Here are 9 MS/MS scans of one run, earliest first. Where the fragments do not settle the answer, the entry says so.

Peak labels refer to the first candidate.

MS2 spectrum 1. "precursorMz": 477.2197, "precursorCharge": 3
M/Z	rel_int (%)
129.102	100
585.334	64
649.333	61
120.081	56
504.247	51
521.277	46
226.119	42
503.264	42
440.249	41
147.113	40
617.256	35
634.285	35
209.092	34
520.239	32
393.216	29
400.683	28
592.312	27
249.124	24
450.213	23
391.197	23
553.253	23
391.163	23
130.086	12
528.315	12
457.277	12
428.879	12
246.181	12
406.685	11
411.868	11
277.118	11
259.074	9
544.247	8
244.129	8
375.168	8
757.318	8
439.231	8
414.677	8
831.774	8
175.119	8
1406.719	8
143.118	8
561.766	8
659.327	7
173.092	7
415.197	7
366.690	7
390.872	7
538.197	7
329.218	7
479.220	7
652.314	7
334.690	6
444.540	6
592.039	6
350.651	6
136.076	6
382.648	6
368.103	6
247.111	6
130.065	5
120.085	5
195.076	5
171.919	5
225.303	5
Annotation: 120.081 (immonium F), 129.102 (y1-H2O), 130.086 (y1-NH3), 147.113 (y1), 226.119 (b2-H2O), 244.129 (b2), 246.181 (y2), 247.111 (internal M[Oxidation]V), 249.124 (internal FE-CO), 277.118 (internal FE), 329.218 (y3-CH4SO), 375.168 (internal QM[Oxidation]V), 382.648 (b6-NH3^2+), 391.163 (b6^2+), 391.197 (b3), 393.216 (y3), 457.277 (y4-CH4SO), 503.264 (y4-H2O), 504.247 (y4-NH3), 520.239 (b4), 521.277 (y4), 528.315 (y5-CH4SO), 538.197 (internal FENM[Oxidation]), 585.334 (y6-CH4SO), 592.312 (y5), 617.256 (b5-NH3), 634.285 (b5), 649.333 (y6)
Peptide: DKFENM[Oxidation]GAQM[Oxidation]VK, probability 0.99
Calculated monoisotopic mass: 1428.6377 Da
Precursor error: -0.3 ppm
Protein: Chaperonin GroEL (groEL, A0A2K8UEQ2)
Location: 64-75
Residues the ladder does not order: D1-K2

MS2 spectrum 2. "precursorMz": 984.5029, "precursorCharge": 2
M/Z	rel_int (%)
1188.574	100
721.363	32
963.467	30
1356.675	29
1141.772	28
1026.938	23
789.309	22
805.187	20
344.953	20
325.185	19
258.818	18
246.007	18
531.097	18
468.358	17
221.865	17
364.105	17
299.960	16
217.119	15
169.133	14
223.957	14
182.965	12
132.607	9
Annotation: 217.119 (y2), 325.185 (internal PVAG), 721.363 (b7), 963.467 (b11), 1188.574 (b14), 1356.675 (b16)
Peptide: AALEHQAGGGAGPAPAPVAGATP, probability 0.60

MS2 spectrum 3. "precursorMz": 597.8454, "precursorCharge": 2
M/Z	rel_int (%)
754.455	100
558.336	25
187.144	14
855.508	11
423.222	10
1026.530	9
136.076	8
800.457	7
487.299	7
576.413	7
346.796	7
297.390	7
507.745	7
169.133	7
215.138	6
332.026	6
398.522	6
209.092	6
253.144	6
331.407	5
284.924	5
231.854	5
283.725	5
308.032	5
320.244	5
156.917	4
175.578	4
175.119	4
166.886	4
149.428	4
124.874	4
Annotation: 175.119 (y1), 187.144 (internal LT-CO), 209.092 (b2-H2O), 215.138 (internal LT), 423.222 (b4-H2O), 487.299 (y5), 558.336 (y6), 754.455 (y8), 855.508 (y9)
Peptide: EPLTPVAIAAGR, probability 0.90
Calculated monoisotopic mass: 1193.6768 Da
Precursor error: -0.5 ppm
Protein: Glutathione-disulfide reductase (THSYN_16980, A0A2K8UA64)
Location: 307-318
Residues the ladder does not order: E1-L3, P5-V6, I8-G11

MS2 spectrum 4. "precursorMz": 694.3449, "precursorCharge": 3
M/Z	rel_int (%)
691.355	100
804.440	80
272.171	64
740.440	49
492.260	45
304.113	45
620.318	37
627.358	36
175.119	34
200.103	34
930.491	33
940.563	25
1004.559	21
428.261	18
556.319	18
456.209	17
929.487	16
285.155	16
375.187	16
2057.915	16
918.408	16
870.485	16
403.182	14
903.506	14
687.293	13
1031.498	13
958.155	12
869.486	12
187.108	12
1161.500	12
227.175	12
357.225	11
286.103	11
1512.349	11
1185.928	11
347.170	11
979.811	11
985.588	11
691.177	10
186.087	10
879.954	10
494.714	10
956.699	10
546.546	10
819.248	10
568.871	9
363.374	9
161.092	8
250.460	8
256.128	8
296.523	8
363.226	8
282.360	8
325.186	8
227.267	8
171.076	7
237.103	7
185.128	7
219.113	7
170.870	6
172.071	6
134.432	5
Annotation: 161.092 (a2), 171.076 (b2-H2O), 175.119 (y1), 286.103 (b3-H2O), 304.113 (b3), 357.225 (y3-CH4SO), 375.187 (a4), 403.182 (b4), 428.261 (y4-CH4SO), 456.209 (b5-H2O), 492.260 (y4), 556.319 (y5-CH4SO), 620.318 (y5), 627.358 (y6-CH4SO), 691.355 (y6), 740.440 (y7-CH4SO), 804.440 (y7), 903.506 (y8), 940.563 (y9-CH4SO), 1004.559 (y9)
Peptide: TSDVAGDGTTTATVLAQAM[Oxidation]VR, probability 0.90
Calculated monoisotopic mass: 2080.0106 Da
Precursor error: +1.1 ppm
Protein: Chaperonin GroEL (groEL, A0A2K8UEQ2)
Location: 81-101
Residues the ladder does not order: T1-D3, A5-A12, A18-V20

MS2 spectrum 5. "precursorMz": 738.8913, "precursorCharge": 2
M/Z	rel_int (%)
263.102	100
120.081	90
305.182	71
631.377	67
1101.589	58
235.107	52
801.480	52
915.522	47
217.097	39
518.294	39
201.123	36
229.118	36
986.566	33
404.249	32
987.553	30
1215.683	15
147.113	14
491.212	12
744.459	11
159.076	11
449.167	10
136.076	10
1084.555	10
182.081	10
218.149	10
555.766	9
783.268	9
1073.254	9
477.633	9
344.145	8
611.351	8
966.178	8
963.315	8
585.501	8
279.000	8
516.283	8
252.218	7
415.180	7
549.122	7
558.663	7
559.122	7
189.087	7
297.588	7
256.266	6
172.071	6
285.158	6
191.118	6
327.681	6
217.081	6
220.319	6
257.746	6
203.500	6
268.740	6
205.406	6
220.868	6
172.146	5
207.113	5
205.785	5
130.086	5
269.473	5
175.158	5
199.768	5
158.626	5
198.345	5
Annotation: 120.081 (immonium F), 130.086 (y1-NH3), 147.113 (y1), 159.076 (internal SA), 172.071 (internal NG), 201.123 (y2-NH3), 218.149 (y2), 229.118 (internal DI), 235.107 (a2), 263.102 (b2), 285.158 (internal NGI), 305.182 (y3), 344.145 (internal DID), 404.249 (y4), 415.180 (internal DIDA), 491.212 (b4), 518.294 (y5), 631.377 (y6), 744.459 (y7), 801.480 (y8), 915.522 (y9), 986.566 (y10), 1084.555 (y11-NH3), 1101.589 (y11)
Peptide: FDIDANGILNVSAK, probability 0.99
Calculated monoisotopic mass: 1475.7620 Da
Precursor error: +4.1 ppm
Protein: Chaperone protein DnaK (dnaK, A0A2K8UEL3)
Location: 476-489
Residues the ladder does not order: F1-D2

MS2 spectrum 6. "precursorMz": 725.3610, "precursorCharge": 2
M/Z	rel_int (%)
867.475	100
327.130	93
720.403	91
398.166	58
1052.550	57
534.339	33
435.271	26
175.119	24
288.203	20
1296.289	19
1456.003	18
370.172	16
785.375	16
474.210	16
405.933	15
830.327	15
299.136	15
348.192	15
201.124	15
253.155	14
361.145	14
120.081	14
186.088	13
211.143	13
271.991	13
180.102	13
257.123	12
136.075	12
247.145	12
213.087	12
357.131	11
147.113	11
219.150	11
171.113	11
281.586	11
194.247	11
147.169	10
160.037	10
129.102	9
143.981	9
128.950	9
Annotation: 120.081 (immonium F), 175.119 (y1), 186.088 (internal GQ), 213.087 (b2), 219.150 (internal VF-CO), 247.145 (internal VF), 257.123 (internal AGQ), 288.203 (y2), 299.136 (a4), 327.130 (b4), 370.172 (a5), 398.166 (b5), 435.271 (y3), 534.339 (y4), 720.403 (y6), 867.475 (y7), 1052.550 (y9)
Peptide: [Gln->pyro-Glu]-QTGGAGQFGEVFLR, probability 0.99
Calculated monoisotopic mass: 1448.7048 Da
Precursor error: +1.8 ppm
Protein: Elongation factor G (fusA, A0A2K8UCW1)
Location: 484-497
Residues the ladder does not order: Q1-T2, G6-Q7, G9-E10

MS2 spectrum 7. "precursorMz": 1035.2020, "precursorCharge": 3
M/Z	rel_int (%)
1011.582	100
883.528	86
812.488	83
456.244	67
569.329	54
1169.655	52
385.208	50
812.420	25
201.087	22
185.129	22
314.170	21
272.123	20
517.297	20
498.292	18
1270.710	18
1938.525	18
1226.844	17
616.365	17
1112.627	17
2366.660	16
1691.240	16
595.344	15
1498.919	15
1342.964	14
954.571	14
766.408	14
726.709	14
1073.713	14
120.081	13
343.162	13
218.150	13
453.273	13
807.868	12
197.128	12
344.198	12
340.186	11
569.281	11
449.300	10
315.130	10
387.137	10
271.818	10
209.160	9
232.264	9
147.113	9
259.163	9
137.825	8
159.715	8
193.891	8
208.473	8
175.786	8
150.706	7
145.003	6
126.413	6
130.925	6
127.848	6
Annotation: 120.081 (immonium F), 147.113 (y1), 185.129 (b2), 197.128 (internal PV), 201.087 (internal AE), 218.150 (y2), 272.123 (internal AEA), 314.170 (b3), 315.130 (internal AGAD), 385.208 (b4), 498.292 (b5), 517.297 (y5), 569.329 (b6), 595.344 (internal PVVAEV), 616.365 (y6), 812.420 (b9), 812.488 (y8), 883.528 (y9), 954.571 (y10), 1011.582 (y11), 1112.627 (y12), 1169.655 (y13), 1270.710 (y14)
Peptide: IAEALAGADMVFITAGMGGGTGTGAAPVVAEVAK, probability 0.99
Calculated monoisotopic mass: 3102.5730 Da
Precursor error: +3.6 ppm
Protein: Cell division protein FtsZ (ftsZ, A0A2K8U3L6)
Location: 89-122
Residues the ladder does not order: I1-A2, G7-D9, M10-G20, P27-V28, A30-V32

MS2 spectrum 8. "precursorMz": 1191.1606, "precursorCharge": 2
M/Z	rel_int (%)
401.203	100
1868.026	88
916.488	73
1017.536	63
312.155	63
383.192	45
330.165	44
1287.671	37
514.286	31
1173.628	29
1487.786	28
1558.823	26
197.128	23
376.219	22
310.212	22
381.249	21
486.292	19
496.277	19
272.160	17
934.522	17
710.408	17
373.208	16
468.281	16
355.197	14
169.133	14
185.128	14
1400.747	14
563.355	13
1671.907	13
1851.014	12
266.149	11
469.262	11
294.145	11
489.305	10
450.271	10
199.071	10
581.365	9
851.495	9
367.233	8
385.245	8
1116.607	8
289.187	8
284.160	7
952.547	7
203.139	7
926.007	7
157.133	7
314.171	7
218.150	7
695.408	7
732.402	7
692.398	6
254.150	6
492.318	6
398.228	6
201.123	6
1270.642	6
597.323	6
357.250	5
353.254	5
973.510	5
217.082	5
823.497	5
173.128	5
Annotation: 157.133 (internal LA-CO), 169.133 (internal PV-CO), 185.128 (internal LA), 197.128 (internal PV), 199.071 (b2-H2O), 201.123 (y2-NH3), 217.082 (b2), 218.150 (y2), 272.160 (y3-NH3), 289.187 (y3), 310.212 (internal IPV), 312.155 (b3-H2O), 330.165 (b3), 355.197 (internal GVTP), 373.208 (a4), 376.219 (y4), 381.249 (internal AIPV), 383.192 (b4-H2O), 385.245 (internal SLAI), 401.203 (b4), 468.281 (internal PVIAS), 486.292 (a5), 489.305 (y5), 496.277 (b5-H2O), 514.286 (b5), 581.365 (internal PVIASL), 692.398 (b7-H2O), 710.408 (b7), 732.402 (y7), 823.497 (b8), 916.488 (y9), 926.007 (y19-NH3^2+), 934.522 (y19^2+), 1017.536 (y10), 1116.607 (y11), 1173.628 (y12), 1270.642 (y13-NH3), 1287.671 (y13), 1400.747 (y14), 1487.786 (y15), 1558.823 (y16), 1671.907 (y17), 1851.014 (y19-NH3), 1868.026 (y19)
Peptide: ESLAIPVIASLNGVTPSGWISAAK, probability 0.99
Calculated monoisotopic mass: 2380.3002 Da
Precursor error: +2.7 ppm
Protein: Dihydroorotate dehydrogenase (THSYN_04345, A0A2K8U3V3)
Location: 99-122
Residues the ladder does not order: E1-S2, P6-V7, P16-S17, G18-W19, A23-K24

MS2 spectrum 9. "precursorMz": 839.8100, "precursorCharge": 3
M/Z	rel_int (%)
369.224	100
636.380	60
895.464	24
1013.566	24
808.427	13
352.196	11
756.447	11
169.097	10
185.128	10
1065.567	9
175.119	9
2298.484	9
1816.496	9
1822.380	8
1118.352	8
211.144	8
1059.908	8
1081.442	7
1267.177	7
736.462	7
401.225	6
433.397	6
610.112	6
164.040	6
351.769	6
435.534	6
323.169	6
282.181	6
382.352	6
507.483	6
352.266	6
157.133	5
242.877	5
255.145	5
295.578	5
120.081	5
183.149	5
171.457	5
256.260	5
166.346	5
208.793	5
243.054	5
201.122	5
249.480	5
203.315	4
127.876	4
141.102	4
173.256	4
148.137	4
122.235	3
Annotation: 141.102 (internal PA-CO), 157.133 (a2), 169.097 (internal PA), 175.119 (y1), 183.149 (internal LP-CO), 185.128 (b2), 201.122 (internal LS), 211.144 (internal LP), 255.145 (y2-NH3), 282.181 (b3), 352.196 (y3-NH3), 369.224 (y3), 636.380 (y6), 808.427 (y8), 895.464 (y9), 1065.567 (y11)
Peptide: ALPLLYLDQVALAAGLSGDPAVPPR, probability 0.90
Calculated monoisotopic mass: 2516.4003 Da
Precursor error: +3.1 ppm
Protein: Alpha-2-macroglobulin (THSYN_11970, A0A2K8U7S7)
Location: 1450-1474
Residues the ladder does not order: A1-L2, L4-A14, G15-L16, G18-D19, P20-V22

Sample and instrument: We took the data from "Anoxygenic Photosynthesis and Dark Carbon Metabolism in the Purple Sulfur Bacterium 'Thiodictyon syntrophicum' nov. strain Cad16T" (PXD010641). Sample from Candidatus Thiodictyon syntrophicum str. Cad16. Sample details: strain: Cad16T; genome: GCA_002813775.1; material: cells from in situ dialysis bag culture; medium: autotrophic Pfennig's medium II; setting: Lake Cadagno chemocline, in situ. Digestion enzyme: trypsin. The fragmentation method was HCD, and the measurements were made on Q Exactive.